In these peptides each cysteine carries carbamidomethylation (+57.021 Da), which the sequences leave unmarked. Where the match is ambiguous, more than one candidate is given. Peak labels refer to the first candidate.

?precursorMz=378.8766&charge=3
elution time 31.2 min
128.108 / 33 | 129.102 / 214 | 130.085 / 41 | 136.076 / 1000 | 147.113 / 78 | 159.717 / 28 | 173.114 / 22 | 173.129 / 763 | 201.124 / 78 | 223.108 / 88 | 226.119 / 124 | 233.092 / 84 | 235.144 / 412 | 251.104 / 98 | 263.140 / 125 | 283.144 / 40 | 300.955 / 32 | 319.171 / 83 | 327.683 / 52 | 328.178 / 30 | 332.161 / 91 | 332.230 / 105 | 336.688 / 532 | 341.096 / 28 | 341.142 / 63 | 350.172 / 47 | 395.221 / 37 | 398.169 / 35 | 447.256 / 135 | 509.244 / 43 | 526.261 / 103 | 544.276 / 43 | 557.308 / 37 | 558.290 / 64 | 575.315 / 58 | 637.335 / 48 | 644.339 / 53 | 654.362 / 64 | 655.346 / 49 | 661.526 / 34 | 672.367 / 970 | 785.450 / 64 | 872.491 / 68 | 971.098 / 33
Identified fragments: y(1) 147.113 | y(3) 332.230 | y(4) 447.256 | y(5) 575.315 | y(6) 672.367 | y(6)(2+) 336.688 | y(7) 785.450 | y(8) 872.491 | b(2) 263.140 | b(3) 350.172 | y(1)-H2O 129.102 | y(1)-NH3 130.085 | y(5)-H2O 557.308 | y(5)-NH3 558.290 | y(6)-H2O 654.362 | y(6)-NH3 655.346 | y(6)-H2O(2+) 327.683 | y(6)-NH3(2+) 328.178 | b(3)-H2O 332.161 | a(2) 235.144 | int SI-CO 173.129 | int SI 201.124 | int YS-CO 223.108 | int PQ 226.119 | int YS-H2O 233.092 | int YS 251.104 | int PQDG 398.169 | int PQDGK 526.261 | Imm-Y 136.076
Candidate peptides: {"VYSIPQDGKK": "very strong"}
Modified residues: none
Chemical formula: C51H83N13O16
Calculated mass: 1133.6081 Da
Error: -0.1 ppm
Neutral mass: 1133.608 Da

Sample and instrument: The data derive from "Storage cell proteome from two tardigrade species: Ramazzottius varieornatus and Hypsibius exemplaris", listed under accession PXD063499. The study covers Ramazzottius varieornatus and Hypsibius exemplaris. Conditions of this sample: material: storage cells; treatment: starved 48 h. Proteins were subjected to digestion with trypsin. Acquired on Orbitrap Exploris 480 with HCD.